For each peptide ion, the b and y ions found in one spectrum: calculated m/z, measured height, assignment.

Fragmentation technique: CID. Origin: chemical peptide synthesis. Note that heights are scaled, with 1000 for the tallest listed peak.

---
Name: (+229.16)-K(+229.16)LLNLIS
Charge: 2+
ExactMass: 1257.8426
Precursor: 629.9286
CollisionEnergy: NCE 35
msms:
- [464.323, 430, "b_4++"]
- [520.865, 1000, "b_5++"]
- [577.407, 530, "b_6++"]
- [587.428, 30, "b_1"]
- [700.512, 10, "b_2"]
- [813.596, 20, "b_3"]
- [927.639, 20, "b_4"]
- [1040.723, 20, "b_5"]

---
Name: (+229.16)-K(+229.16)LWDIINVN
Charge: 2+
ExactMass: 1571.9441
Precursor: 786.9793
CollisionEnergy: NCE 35
msms:
- [501.313, 230, "b_4++"]
- [557.855, 120, "b_5++"]
- [587.428, 20, "b_1"]
- [614.397, 140, "b_6++"]
- [671.418, 1000, "b_7++"]
- [700.512, 30, "b_2"]
- [720.953, 980, "b_8++"]
- [886.591, 20, "b_3"]
- [1001.618, 50, "b_4"]
- [1114.703, 40, "b_5"]
- [1227.786, 60, "b_6"]
- [1341.829, 10, "b_7"]

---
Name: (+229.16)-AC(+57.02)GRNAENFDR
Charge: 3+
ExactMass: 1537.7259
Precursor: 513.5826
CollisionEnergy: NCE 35
msms:
- [175.119, 120, "y_1"]
- [290.146, 10, "y_2"]
- [301.207, 20, "b_1"]
- [337.684, 50, "b_4++"]
- [376.172, 10, "y_6++"]
- [394.705, 30, "b_5++"]
- [430.224, 30, "b_6++"]
- [433.194, 10, "y_7++"]
- [437.214, 20, "y_3"]
- [461.238, 40, "b_2"]
- [494.745, 170, "b_7++"]
- [518.259, 20, "b_3"]
- [551.257, 160, "y_4"]
- [619.770, 20, "y_10++"]
- [625.301, 70, "b_9++"]
- [674.361, 60, "b_4"]
- [680.300, 40, "y_5"]
- [682.814, 1000, "b_10++"]
- [751.337, 30, "y_6"]
- [865.380, 30, "y_7"]

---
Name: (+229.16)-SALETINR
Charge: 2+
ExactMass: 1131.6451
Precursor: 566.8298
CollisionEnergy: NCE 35
msms:
- [175.119, 270, "y_1"]
- [289.162, 120, "y_2"]
- [316.672, 30, "y_5++"]
- [317.202, 180, "b_1"]
- [373.214, 10, "y_6++"]
- [388.239, 190, "b_2"]
- [402.246, 70, "y_3"]
- [408.732, 40, "y_7++"]
- [501.323, 380, "b_3"]
- [503.294, 900, "y_4"]
- [630.366, 1000, "b_4"]
- [632.336, 140, "y_5"]
- [731.414, 540, "b_5"]
- [745.420, 170, "y_6"]
- [816.457, 330, "y_7"]
- [844.498, 400, "b_6"]
- [958.541, 680, "b_7"]

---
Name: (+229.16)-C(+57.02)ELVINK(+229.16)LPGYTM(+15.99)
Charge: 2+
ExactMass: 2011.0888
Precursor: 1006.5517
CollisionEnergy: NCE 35
msms:
- [390.201, 30, "b_1"]
- [430.164, 20, "y_3"]
- [519.243, 120, "b_2"]
- [584.238, 510, "y_5"]
- [632.328, 140, "b_3"]
- [658.394, 190, "b_7++"]
- [697.323, 120, "y_6"]
- [714.936, 700, "b_8++"]
- [731.396, 310, "b_4"]
- [747.434, 10, "y_11++"]
- [763.462, 70, "b_9++"]
- [791.973, 130, "b_10++"]
- [811.955, 100, "y_12++"]
- [844.480, 280, "b_5"]
- [873.505, 610, "b_11++"]
- [924.029, 420, "b_12++"]
- [958.523, 210, "b_6"]
- [1054.580, 90, "y_7"]
- [1168.623, 210, "y_8"]
- [1281.707, 150, "y_9"]
- [1315.781, 280, "b_7"]
- [1380.776, 70, "y_10"]
- [1428.865, 1000, "b_8"]
- [1493.860, 60, "y_11"]
- [1582.939, 10, "b_10"]
- [1622.902, 30, "y_12"]
- [1746.002, 30, "b_11"]
- [1847.050, 10, "b_12"]

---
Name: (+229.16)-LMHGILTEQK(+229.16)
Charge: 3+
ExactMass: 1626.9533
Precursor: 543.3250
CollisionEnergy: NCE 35
msms:
- [252.671, 20, "y_2++"]
- [306.180, 70, "b_3++"]
- [317.192, 20, "y_3++"]
- [334.691, 460, "b_4++"]
- [343.254, 30, "b_1"]
- [367.716, 80, "y_4++"]
- [376.276, 440, "y_1"]
- [391.233, 900, "b_5++"]
- [424.258, 120, "y_5++"]
- [447.775, 1000, "b_6++"]
- [474.295, 60, "b_2"]
- [480.800, 20, "y_6++"]
- [498.299, 380, "b_7++"]
- [504.334, 820, "y_2"]
- [509.311, 40, "y_7++"]
- [562.820, 560, "b_8++"]
- [577.840, 10, "y_8++"]
- [611.354, 150, "b_3"]
- [626.850, 560, "b_9++"]
- [633.377, 540, "y_3"]
- [668.375, 120, "b_4"]
- [734.425, 850, "y_4"]
- [781.459, 240, "b_5"]
- [847.509, 270, "y_5"]
- [894.543, 110, "b_6"]
- [995.591, 10, "b_7"]
- [1017.614, 10, "y_7"]
- [1124.634, 20, "b_8"]

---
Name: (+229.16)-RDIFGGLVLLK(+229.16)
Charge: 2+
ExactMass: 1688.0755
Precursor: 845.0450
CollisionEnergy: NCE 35
msms:
- [376.276, 1000, "y_1"]
- [386.271, 310, "b_1"]
- [409.740, 20, "b_5++"]
- [436.313, 20, "y_6++"]
- [438.250, 30, "b_6++"]
- [489.360, 720, "y_2"]
- [494.793, 130, "b_7++"]
- [501.298, 470, "b_2"]
- [538.357, 20, "y_8++"]
- [544.327, 250, "b_8++"]
- [594.900, 20, "y_9++"]
- [600.869, 280, "b_9++"]
- [602.444, 840, "y_3"]
- [614.382, 110, "b_3"]
- [652.413, 30, "y_10++"]
- [657.411, 160, "b_10++"]
- [701.512, 500, "y_4"]
- [761.451, 210, "b_4"]
- [814.596, 860, "y_5"]
- [818.472, 200, "b_5"]
- [871.618, 280, "y_6"]
- [875.494, 150, "b_6"]
- [928.639, 360, "y_7"]
- [988.578, 250, "b_7"]
- [1075.708, 420, "y_8"]
- [1087.646, 540, "b_8"]
- [1188.792, 980, "y_9"]
- [1200.730, 490, "b_9"]
- [1303.819, 710, "y_10"]
- [1313.814, 750, "b_10"]